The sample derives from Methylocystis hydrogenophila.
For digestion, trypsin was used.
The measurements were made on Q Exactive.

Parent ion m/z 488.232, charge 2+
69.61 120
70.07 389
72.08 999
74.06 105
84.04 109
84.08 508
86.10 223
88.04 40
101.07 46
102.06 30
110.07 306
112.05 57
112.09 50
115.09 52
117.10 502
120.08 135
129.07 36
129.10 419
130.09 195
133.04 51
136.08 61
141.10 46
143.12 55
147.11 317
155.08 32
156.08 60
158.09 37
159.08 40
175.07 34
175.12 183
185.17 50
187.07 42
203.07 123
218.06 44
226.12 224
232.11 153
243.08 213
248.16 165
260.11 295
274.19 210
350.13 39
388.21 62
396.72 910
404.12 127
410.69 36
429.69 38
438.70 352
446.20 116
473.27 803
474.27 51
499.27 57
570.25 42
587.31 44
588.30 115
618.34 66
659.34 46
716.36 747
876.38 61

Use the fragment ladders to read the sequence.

Precursor neutral mass is 974.449 Da (m/z 488.232, charge state 2+).

In the y series, reading runs from the C-terminus and begins at water plus a proton (19.018):
y1 147.11: +128.09 = K
y2 248.16: +101.05 = T
y4 473.27: +225.11 = maybe P + Q; order not shown
y5 588.30: +115.03 = D
y6 659.34: +71.04 = A
y7 716.36: +57.02 = G
y8 876.38: +160.02 = C(+57.02)
The last y ion falls 99.08 short of MH+, which corresponds to V

Together the steps give VC[Carbamidomethyl]GAD(225.11 Da)TK, with each open stretch written as its mass.

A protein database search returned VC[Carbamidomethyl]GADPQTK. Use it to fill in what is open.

PQ weighs 225.111, for the gap of 225.11.
Peptide mass: 974.449 Da (calculated).

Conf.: confident
Fragment ions: 72.08 -> V immonium, 473.27 -> y4, 716.36 -> y7, 84.08 -> K-NH3 immonium, 129.10 -> y1-H2O, 70.07 -> P immonium, 438.70 -> y8++, 147.11 -> y1, 260.11 -> b2, 226.12 -> int PQ, 130.09 -> y1-NH3, 248.16 -> y2, 232.11 -> a2, 404.12 -> int C[Carbamidomethyl]GAD, 588.30 -> y5, 84.04 -> Q-NH3 immonium, 74.06 -> T immonium, 876.38 -> y8, 133.04 -> C(cam) immonium, 101.07 -> Q immonium, 659.34 -> y6, 218.06 -> int C[Carbamidomethyl]G, 187.07 -> int AD, 159.08 -> int AD-CO, 88.04 -> D immonium, 429.69 -> y8-H2O++, 129.07 -> int GA